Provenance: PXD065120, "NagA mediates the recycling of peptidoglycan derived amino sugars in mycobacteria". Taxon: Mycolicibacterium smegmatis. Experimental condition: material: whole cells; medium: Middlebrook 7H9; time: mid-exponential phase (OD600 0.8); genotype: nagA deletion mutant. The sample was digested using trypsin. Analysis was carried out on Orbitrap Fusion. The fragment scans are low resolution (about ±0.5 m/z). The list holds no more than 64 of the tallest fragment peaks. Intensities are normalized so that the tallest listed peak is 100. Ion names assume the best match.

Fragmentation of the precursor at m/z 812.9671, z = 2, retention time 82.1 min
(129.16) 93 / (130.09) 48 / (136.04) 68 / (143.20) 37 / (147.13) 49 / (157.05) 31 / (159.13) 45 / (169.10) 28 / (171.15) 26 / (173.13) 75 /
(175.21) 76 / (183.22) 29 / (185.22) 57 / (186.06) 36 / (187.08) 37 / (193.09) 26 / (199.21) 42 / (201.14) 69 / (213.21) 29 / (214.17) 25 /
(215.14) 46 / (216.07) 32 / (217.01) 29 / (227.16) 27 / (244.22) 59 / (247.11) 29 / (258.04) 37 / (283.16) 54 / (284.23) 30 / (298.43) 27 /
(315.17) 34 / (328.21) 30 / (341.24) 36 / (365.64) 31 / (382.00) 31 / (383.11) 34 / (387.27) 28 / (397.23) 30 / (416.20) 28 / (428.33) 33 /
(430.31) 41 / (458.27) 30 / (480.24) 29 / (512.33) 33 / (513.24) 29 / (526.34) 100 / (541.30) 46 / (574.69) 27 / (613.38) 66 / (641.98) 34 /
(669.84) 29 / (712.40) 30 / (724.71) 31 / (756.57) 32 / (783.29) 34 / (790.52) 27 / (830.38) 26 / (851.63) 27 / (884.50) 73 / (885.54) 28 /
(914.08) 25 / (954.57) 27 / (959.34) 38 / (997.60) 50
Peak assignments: 147.13 y1 +K, 244.22 y2 +P, 526.34 y5 +PGQ, 613.38 y6 +S, 712.40 y7 +V, 884.50 y9 +TA, 997.60 y10 +L, 201.14 b2 +TV, 129.16 y1-18, 227.16 y2-17, 183.22 b2-18, 397.23 b4-18, 512.33 b5-17, 173.13 a2, 387.27 a4, 885.54 y9 13C
Best hit: TVLTNVLTAVSPGQPK - 0.99
PTMs: none
Chemical formula: C72H125N19O23
Calculated monoisotopic mass: 1623.9196 Da
Explained intensity: 33%
Bond coverage: 8 of 15
Protein: Putative ESX-1 scaffolding and assembly protein SaeC (saeC, A0QNH6)
Order not shown by the fragments: T1-V2, L3-V6, T8-A9, P12-Q14